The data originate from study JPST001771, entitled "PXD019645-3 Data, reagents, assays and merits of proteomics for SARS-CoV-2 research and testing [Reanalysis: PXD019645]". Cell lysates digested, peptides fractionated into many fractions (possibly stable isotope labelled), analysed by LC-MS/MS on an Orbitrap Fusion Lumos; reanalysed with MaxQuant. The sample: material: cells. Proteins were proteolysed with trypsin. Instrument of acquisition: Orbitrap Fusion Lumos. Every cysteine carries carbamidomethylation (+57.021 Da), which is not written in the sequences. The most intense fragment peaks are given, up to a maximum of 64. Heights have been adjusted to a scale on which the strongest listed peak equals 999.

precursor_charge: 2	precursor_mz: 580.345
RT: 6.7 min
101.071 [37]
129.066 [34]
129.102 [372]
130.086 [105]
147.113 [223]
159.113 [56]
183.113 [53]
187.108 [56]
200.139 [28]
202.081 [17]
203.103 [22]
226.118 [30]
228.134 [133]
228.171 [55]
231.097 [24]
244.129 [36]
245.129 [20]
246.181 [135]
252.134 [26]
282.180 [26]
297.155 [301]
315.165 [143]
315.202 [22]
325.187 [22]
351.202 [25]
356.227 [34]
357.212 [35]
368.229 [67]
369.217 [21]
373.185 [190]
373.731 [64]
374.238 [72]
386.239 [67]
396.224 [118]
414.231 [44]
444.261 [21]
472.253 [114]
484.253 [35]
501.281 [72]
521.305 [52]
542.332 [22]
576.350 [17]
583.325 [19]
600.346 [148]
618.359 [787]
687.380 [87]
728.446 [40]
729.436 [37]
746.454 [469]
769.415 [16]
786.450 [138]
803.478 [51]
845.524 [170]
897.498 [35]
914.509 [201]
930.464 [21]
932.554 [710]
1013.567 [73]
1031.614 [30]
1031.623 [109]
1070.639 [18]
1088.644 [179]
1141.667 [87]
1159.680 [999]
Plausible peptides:
- AGVSVKPFQVK - firm, 99%
Molecular formula: C54H90N14O14; Explained intensity: 88%; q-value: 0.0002
Annotation:
a2	101.071
b2	129.066
y1-18	129.102
y1-17	130.086
y1	147.113
internal-VS-28	159.113
internal-VS	187.108
a3	200.139
internal-GVS-18	226.118
b3	228.134
y2-18	228.171
internal-GVS	244.129
internal-PF	245.129
y2	246.181
b4-18	297.155
b4	315.165
internal-SVK	315.202
y3-18	356.227
y3-17	357.212
internal-PFQ	373.185
y6^2	373.731
y3	374.238
a5	386.239
b5-18	396.224
b5	414.231
internal-PFQV	472.253
internal-KPFQ	501.281
y4	521.305
b6	542.332
y5	618.359
y6	746.454
b8-17	769.415
b8	786.450
y7	845.524
b9	914.509
y8	932.554
b10	1013.567
y9	1031.623
y10-18	1070.639
y10	1088.644
p	1159.680